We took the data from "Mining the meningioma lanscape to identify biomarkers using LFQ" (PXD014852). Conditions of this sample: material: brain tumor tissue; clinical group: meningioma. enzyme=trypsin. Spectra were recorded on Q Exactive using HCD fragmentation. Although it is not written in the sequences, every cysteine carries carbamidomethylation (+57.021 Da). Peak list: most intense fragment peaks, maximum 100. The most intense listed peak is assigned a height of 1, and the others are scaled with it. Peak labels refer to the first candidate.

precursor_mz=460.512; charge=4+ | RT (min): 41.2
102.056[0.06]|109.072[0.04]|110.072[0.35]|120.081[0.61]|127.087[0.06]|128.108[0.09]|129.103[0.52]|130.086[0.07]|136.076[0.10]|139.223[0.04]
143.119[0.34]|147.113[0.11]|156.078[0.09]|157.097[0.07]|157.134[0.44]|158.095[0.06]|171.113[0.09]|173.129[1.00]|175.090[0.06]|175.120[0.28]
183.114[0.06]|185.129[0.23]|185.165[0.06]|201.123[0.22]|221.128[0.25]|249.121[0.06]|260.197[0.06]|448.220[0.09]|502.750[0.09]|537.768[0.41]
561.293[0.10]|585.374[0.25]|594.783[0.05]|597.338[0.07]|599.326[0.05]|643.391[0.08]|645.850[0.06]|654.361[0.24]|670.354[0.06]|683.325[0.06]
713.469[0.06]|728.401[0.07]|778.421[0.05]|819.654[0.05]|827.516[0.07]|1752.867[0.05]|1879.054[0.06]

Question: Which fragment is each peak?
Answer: 175.12 = y1 | 585.37 = y5 | 713.47 = y6 | 827.52 = y7 | 597.34 = y11^2 | 654.36 = y12^2 | 778.42 = y14^2 | 185.13 = b2 | 158.10 = y1-17 | 645.85 = y12-17^2 | 157.13 = a2 | 110.07 = imm. H | 120.08 = imm. F

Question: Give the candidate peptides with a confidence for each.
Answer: ALVTFNSAAHNKPSLIR, probability 0.99

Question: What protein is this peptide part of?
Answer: Cullin-associated NEDD8-dissociated protein 1 (CAND1, Q86VP6), residues 1026 to 1042.

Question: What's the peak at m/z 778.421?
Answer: m/z 778.421 represents y14^2, namely the last 14 residues (TFNSAAHNKPSLIR), charge 2+.